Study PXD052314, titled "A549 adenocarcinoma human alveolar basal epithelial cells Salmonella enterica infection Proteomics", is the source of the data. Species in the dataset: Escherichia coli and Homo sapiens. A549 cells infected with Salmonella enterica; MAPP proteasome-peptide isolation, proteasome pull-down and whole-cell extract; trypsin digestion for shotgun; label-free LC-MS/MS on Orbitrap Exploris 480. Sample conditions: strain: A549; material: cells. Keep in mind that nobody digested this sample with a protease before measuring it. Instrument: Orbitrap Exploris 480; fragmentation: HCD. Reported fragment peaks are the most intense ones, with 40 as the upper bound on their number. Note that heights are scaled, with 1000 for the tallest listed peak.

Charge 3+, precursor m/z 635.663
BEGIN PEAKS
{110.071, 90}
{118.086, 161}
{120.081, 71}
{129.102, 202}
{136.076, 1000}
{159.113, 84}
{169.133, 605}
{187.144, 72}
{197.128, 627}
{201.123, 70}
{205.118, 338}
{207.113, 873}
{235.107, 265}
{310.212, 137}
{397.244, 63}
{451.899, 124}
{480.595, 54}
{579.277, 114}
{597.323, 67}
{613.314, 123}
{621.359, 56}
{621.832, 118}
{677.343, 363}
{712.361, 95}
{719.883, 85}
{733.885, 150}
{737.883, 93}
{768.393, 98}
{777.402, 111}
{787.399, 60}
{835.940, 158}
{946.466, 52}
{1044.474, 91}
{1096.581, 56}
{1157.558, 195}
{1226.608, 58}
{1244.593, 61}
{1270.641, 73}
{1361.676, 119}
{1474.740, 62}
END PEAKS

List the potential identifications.
* YAPVISAEKAYHEQLSV, 99%

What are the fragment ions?
118.086: y1 | 205.118: y2 | 712.361: y6 | 946.466: y8 | 1361.676: y12 | 1474.740: y13 | 737.883: y13^2 | 787.399: y14^2 | 835.940: y15^2 | 235.107: b2 | 597.323: b11^2 | 207.113: a2 | 169.133: int. PV-CO | 197.128: int. PV | 201.123: int. IS | 310.212: int. PVI | 397.244: int. PVIS | 110.071: imm. H | 136.076: imm. Y